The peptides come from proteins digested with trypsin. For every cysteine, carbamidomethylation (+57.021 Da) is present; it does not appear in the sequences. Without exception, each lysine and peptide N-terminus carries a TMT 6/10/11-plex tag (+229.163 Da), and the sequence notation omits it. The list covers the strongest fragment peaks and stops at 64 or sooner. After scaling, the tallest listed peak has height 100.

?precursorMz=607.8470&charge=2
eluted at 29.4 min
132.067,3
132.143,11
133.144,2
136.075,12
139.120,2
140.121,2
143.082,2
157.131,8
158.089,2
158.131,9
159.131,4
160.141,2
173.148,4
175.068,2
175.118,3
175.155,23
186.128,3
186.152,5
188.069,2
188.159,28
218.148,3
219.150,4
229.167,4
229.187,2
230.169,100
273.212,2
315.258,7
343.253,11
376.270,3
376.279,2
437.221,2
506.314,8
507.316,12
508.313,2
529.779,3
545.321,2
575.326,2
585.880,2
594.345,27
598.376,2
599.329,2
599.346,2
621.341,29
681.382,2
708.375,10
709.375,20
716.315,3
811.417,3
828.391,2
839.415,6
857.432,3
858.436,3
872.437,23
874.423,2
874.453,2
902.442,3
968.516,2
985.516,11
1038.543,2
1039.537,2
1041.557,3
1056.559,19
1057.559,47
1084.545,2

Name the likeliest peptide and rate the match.
1) LHNN[Deamidated]LFAR (highly likely, 85%)
2) other (less likely, 15%)

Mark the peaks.
175.12 (y1), 230.17 (whole tag), 315.26 (a1), 343.25 (b1), 506.31 (y4), 594.35 (b3), 599.33 (prec-17(2+)), 621.34 (y5), 681.38 (a4), 709.38 (b4), 872.44 (y7)

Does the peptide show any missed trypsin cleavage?
It has none.